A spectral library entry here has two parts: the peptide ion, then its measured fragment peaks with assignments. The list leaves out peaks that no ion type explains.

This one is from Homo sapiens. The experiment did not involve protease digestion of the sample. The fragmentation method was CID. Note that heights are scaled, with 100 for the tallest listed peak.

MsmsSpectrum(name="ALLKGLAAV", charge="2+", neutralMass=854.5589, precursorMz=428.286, data=[(157.13, 22, "a2"), (185.13, 18, "b2"), (189.12, 17, "y2"), (260.16, 9, "y3"), (298.21, 10, "b3"), (313.19, 4, "int(GLAA)"), (369.75, 20, "b8²⁺"), (558.36, 18, "y6"), (596.41, 21, "b6"), (667.45, 33, "b7"), (671.45, 81, "y7"), (738.49, 100, "b8")])
Estimated confidence: 0.99

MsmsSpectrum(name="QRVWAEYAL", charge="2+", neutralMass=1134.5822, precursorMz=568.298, data=[(203.14, 5, "y2"), (207.11, 3, "int(YA-CO)"), (235.11, 4, "int(YA)"), (364.15, 3, "int(AEY)"), (366.20, 9, "y3"), (376.69, 3, "b6-H2O²⁺"), (458.23, 8, "b7-H2O²⁺"), (467.23, 17, "b7²⁺"), (493.75, 14, "b8-H2O²⁺"), (494.24, 10, "b8-NH3²⁺"), (502.75, 100, "b8²⁺"), (624.33, 3, "b5-NH3"), (641.35, 6, "b5"), (770.39, 22, "b6"), (851.42, 3, "y7"), (916.43, 4, "b7-NH3"), (933.46, 20, "b7"), (987.47, 5, "b8-NH3"), (1004.50, 10, "b8")])
Estimated confidence: 0.99

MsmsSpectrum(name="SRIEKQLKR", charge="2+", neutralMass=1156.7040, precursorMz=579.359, data=[(175.12, 19, "y1"), (227.11, 11, "b2-NH3"), (244.14, 9, "b2"), (486.27, 30, "b4"), (492.30, 18, "b8²⁺"), (535.84, 8, "y8²⁺"), (672.45, 37, "y5"), (801.49, 9, "y6"), (838.48, 8, "b7-NH3"), (855.51, 11, "b7"), (914.58, 33, "y7"), (966.57, 12, "b8-NH3"), (983.60, 100, "b8")])
Estimated confidence: 0.99

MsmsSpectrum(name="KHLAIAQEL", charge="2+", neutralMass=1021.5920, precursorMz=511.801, data=[(243.13, 30, "y2-H2O"), (261.14, 15, "y2"), (329.14, 23, "int(AQE)"), (379.24, 33, "b3"), (446.26, 98, "b8²⁺"), (450.28, 21, "b4"), (460.24, 52, "y4"), (563.37, 100, "b5"), (573.32, 14, "y5"), (634.40, 19, "b6"), (644.36, 25, "y6"), (757.44, 11, "y7"), (762.46, 45, "b7"), (891.51, 14, "b8")])
Estimated confidence: 0.99

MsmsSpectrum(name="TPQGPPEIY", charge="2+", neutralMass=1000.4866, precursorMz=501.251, data=[(182.08, 27, "y1"), (295.16, 8, "y2"), (675.33, 1, "y6"), (707.34, 17, "b7"), (802.41, 1, "b8-H2O"), (803.39, 1, "y7"), (820.42, 100, "b8")])
Estimated confidence: 0.99